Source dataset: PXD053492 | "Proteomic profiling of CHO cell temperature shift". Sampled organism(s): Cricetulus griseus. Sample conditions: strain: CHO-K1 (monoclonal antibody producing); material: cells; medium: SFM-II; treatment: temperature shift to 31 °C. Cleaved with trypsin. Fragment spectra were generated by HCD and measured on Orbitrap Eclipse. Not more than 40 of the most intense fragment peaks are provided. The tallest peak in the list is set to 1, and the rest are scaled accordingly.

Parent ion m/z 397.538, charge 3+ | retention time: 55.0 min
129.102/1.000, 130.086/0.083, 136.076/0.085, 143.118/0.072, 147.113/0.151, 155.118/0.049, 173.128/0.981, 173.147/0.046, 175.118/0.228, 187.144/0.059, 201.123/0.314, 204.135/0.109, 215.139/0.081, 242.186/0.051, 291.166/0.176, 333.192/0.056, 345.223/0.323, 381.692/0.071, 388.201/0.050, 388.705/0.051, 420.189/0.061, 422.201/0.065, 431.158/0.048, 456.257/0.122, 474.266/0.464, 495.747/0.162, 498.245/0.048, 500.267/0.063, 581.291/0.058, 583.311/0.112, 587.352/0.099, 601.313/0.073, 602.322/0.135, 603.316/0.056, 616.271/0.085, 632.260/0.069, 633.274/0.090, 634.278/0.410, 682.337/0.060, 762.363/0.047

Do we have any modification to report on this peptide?
Yes, the peptide is modified: dioxidation on W8.

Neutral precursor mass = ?
The value is 1189.592 Da, the product of (m/z − 1.00728) and 3.

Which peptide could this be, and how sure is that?
- TVDLKPDW[+31.9898]GK | 90%

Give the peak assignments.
[(129.102, "y1-H2O"), (173.128, "a2"), (634.278, "y5"), (201.123, "b2"), (495.747, "y8++"), (147.113, "y1"), (204.135, "y2"), (616.271, "y5-H2O"), (130.086, "y1-NH3"), (381.692, "y6++"), (422.201, "y3"), (431.158, "PDW[+31.9898] internal")]